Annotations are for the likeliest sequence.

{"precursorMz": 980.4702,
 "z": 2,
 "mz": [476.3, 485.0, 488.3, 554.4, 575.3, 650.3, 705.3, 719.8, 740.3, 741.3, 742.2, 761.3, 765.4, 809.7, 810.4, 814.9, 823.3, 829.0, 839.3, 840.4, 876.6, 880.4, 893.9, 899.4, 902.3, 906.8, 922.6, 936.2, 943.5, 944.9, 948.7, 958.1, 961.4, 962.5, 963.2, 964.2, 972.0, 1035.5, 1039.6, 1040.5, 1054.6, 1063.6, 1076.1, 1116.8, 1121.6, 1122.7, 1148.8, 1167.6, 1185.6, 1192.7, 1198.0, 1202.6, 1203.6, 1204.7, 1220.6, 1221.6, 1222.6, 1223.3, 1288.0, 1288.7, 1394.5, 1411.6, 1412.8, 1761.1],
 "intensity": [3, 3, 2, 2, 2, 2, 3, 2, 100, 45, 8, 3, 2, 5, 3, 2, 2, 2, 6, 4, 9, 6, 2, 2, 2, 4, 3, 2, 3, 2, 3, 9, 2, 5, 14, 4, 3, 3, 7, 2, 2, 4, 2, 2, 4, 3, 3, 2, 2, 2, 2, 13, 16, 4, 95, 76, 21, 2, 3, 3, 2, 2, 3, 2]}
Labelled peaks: y7 740.3 | b10 1220.6 | b10 isotope 1221.6 | y7 isotope 741.3 | b10-NH3 1203.6 | b10-H2O 1202.6 | y10 1039.6 | y8 839.3 | b9 1121.6 | y8 isotope 840.4 | b10-NH3 isotope 1204.7 | y4 485.0 | b9 isotope 1122.7 | a6 765.4 | y10 isotope 1040.5
Top candidate: FWSQPFQSLVPGTAM(ox)TF (confidence 0.80)

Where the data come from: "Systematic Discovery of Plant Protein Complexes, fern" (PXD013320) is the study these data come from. The sample under study is from Ceratopteris richardii. Experimental condition: run type: fraction series; material: frond extract; extract: native extract, size exclusion chromatography. The peptides result from digestion with trypsin. The spectra were recorded on Orbitrap Fusion. MS2 resolution: low (0.5 m/z tolerance).